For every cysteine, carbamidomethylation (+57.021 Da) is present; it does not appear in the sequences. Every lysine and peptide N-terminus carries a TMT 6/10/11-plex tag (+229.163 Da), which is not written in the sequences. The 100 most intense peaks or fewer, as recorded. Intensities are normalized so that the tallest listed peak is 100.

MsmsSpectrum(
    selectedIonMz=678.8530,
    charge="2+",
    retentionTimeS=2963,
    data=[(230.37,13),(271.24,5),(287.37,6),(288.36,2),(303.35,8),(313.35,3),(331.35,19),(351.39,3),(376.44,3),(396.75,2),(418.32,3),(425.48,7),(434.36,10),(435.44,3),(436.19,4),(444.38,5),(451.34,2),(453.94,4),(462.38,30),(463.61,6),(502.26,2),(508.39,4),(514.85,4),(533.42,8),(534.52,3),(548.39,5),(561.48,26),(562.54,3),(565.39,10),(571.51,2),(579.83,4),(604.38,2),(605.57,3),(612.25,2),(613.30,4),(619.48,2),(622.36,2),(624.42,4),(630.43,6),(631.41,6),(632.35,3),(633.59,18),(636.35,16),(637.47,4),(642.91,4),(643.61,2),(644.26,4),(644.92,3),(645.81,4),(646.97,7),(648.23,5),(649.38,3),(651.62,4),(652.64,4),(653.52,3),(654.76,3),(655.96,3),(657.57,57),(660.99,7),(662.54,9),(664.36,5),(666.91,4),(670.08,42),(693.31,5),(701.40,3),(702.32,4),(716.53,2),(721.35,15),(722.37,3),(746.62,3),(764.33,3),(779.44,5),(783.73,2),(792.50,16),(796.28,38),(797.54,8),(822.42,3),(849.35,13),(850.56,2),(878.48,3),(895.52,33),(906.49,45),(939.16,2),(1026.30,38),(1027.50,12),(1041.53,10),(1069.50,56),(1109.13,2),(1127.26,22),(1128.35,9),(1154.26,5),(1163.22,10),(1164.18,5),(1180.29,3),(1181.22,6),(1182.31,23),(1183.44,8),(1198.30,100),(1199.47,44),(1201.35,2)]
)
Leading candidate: TMVCAGGYIR
Probability: 0.99
Mods: only the fixed ones | Formula: C55[13C]4H98N15[15N]O16S2 | Calculated monoisotopic mass: 1355.6893 Da | Mass error: +1.6 ppm | Protein match: Chymotrypsin-like elastase family member 3A (CELA3A, P09093) | Position in protein: 201-210 | Organism: Homo sapiens | Observed mass: 1355.691 Da | Residues the ladder does not order: I9-R10
Assigned peaks: b8 (1069.50), b7 (906.49), prec-H2O++ (670.08), y9 (1026.30), y7 (796.28), y8 (895.52), b2 (462.38), b3 (561.48), b1 (331.35), y6 (636.35), b5 (792.50), b4 (721.35), b6 (849.35), y9 M+1 (1027.50), y5 (565.39), a2 or y3-NH3 (434.36), a8 (1041.53), a3 (533.42), a1 (303.35), a4 (693.31), y2-NH3 (271.24), b2-H2O (444.38), y4 (508.39), y6 M+1 (637.47), b3 M+1 (562.54), b4 M+1 (722.37), y3 (451.34)

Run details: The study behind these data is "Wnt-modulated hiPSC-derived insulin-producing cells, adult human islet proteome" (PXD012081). Taxonomy: Homo sapiens. The sample: run type: fraction series; material: hiPSC-derived pancreatic endocrine cells and adult pancreatic islets (mixed in TMT pool); extract: basic pH reversed-phase peptide fraction. The digesting enzyme was trypsin. Fragmentation: CID; instrument: Orbitrap Fusion. The fragment scans are low resolution (about ±0.5 m/z).